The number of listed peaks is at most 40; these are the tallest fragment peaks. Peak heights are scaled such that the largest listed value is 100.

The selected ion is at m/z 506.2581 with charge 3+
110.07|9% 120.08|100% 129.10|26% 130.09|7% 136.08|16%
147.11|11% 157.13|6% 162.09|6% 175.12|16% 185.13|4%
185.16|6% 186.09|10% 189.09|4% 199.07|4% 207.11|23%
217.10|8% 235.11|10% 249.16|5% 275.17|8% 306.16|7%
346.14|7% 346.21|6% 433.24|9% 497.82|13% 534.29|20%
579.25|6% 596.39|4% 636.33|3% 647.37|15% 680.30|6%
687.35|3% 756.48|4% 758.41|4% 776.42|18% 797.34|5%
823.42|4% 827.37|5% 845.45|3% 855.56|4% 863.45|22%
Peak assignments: 147.11 is y1 +K, 129.10 is y1-H2O, 130.09 is y1-NH3, 110.07 is H immonium, 136.08 is Y immonium
Rank 1: KYIYGGHVSAYMK
Conf.: tentative, 60%
Also possible: STTATGAGADQIPAGAK [speculative, 15%]

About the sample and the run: The digestion used trypsin. Fragmentation type: HCD.